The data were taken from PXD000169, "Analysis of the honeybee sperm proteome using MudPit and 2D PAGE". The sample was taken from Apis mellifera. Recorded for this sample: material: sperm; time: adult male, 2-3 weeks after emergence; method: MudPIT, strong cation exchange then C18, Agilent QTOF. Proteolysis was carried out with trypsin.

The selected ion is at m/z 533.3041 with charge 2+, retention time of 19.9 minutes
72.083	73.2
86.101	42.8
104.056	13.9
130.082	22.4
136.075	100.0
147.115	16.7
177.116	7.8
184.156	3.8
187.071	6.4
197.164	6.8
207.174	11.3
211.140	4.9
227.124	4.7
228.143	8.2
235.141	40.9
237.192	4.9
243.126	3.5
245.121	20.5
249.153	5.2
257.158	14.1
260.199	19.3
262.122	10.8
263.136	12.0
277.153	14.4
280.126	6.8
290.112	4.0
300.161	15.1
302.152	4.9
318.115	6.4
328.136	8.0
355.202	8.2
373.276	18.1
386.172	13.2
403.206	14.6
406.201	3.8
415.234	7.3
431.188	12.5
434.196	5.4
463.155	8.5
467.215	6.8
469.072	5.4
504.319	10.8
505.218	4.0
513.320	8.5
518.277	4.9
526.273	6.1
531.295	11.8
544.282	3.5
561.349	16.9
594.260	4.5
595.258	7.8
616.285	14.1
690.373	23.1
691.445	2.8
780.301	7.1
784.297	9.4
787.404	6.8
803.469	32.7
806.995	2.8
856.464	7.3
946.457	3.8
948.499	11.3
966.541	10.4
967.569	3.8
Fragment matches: 147.115 y1, 260.199 y2, 373.276 y3, 504.319 y4, 561.349 y5, 690.373 y6, 803.469 y7, 966.541 y8, 263.136 b2, 130.082 y1-NH3, 948.499 y8-H2O, 245.121 b2-H2O, 544.282 b5-H2O, 235.141 a2, 187.071 int. EG, 277.153 int. YL, 302.152 int. GMI, 318.115 int. EGM, 406.201 int. YLE, 415.234 int. GMIL, 72.083 Imm-V, 136.075 Imm-Y
First choice: VYLEGMILK - 99%
Chemical formula: C50H84N10O13S; Theoretical neutral mass: 1064.5940 Da; Error: -0.3 ppm; Matched intensity: 57%; Backbone bonds with an ion: 8 of 8; From protein: Fructose-bisphosphate aldolase (LOC725455, A0A7M7MTN4); Residues: 239-247; Measured neutral mass: 1064.594 Da; Order not fixed by the main ion series: none